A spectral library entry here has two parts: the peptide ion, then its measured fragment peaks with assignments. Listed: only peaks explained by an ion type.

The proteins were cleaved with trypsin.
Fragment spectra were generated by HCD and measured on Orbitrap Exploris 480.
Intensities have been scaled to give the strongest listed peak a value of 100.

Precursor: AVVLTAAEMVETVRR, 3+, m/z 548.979
143.119 51 a2
145.098 2 int(TA-CO)
171.114 41 b2
173.093 3 int(TA)
175.120 10 y1
185.166 10 int(VL-CO)
213.161 6 int(VL)
270.183 16 b3
445.750 5 y7^2+
486.269 2 int(ETVR)
510.271 4 y8^2+
531.341 3 y4
545.790 15 y9^2+
581.310 22 y10^2+
622.828 3 y11-H2O^2+
631.833 87 y11^2+
643.357 4 y5-NH3
660.384 3 y5
679.370 6 y12-H2O^2+
688.376 83 y12^2+
728.906 6 y13-H2O^2+
737.910 100 y13^2+
742.420 3 y6-NH3
759.455 2 y6
873.473 3 y7-NH3
890.488 3 y7
1002.515 3 y8-NH3
1073.541 3 y9-NH3
Probability: 99%

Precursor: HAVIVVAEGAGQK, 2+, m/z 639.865
110.072 58 imm. H
129.103 11 y1-H2O
130.087 2 y1-NH3
147.114 8 y1
181.109 30 a2
209.104 100 b2
275.173 3 y2
284.198 2 int(AVI)
290.162 28 b3-H2O
308.173 40 b3
312.231 3 int(VIV)
332.195 10 y3
383.268 4 int(AVIV)
393.265 5 a4
421.258 21 b4
438.753 6 b9^2+
460.254 19 y5
492.334 4 a5
520.326 15 b5
571.290 3 y6-H2O
589.300 13 y6
619.395 11 b6
630.857 13 parent-H2O^2+
660.334 25 y7
690.434 6 b7
759.404 28 y8
819.473 4 b8
858.474 43 y9
876.505 3 b9
971.557 48 y10
1004.564 3 b11
1070.626 64 y11
1141.667 27 y12
Probability: 99%

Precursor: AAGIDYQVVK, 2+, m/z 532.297
101.071 5 imm. Q
115.087 69 a2
129.103 5 y1-H2O
130.087 6 y1-NH3
143.082 52 b2
143.119 38 int(GI-CO)
147.114 13 y1
171.114 8 int(GI)
200.104 25 b3
242.152 2 int(AGI)
246.182 11 y2
279.100 3 int(DY)
285.194 18 a4
286.141 6 int(GID)
292.132 4 int(YQ)
313.189 2 b4
345.252 11 y3
357.178 3 int(AGID)
391.198 4 int(YQV)
407.158 17 int(DYQ)
432.749 3 y7^2+
449.206 2 int(GIDY)
473.311 6 y4
506.227 17 int(DYQV)
636.375 28 y5
751.403 100 y6
864.487 11 y7
921.509 80 y8
992.541 7 y9
Probability: 99%